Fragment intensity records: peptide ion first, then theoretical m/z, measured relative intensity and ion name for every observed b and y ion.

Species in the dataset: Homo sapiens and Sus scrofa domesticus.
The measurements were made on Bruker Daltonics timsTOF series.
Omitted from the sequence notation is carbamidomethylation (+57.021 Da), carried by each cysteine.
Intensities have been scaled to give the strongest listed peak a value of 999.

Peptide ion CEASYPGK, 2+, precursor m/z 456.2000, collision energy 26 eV
290.081 700 b2
301.187 999 y3
361.118 401 b3
448.150 374 b4
464.250 313 y4
551.282 387 y5
622.320 523 y6
751.362 150 y7

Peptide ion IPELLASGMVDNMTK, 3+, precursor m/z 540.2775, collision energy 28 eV
340.187 343 b3
379.201 999 y3
453.271 718 b4
493.244 250 y4
566.355 656 b5
608.271 874 y5
707.339 728 y6
781.445 114 b8
895.401 343 y8
982.433 208 y9

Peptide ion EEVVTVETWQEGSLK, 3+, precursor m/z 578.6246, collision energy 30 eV
259.092 715 b2
267.150 82 y5^2
358.161 999 b3
404.250 752 y4
424.219 678 y7^2
533.293 825 y5
558.277 641 b5
639.322 302 y11^2
661.352 578 y6
786.388 229 b7
847.431 550 y7
948.479 412 y8
1077.521 174 y9

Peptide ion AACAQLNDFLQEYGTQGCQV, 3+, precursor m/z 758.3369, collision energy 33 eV
374.149 999 b4
502.208 986 b5
591.256 304 y5
615.292 544 b6
729.335 569 b7
749.325 114 y7
844.362 556 b8
991.430 721 b9
1041.431 506 y9
1169.489 632 y10
1361.615 455 b12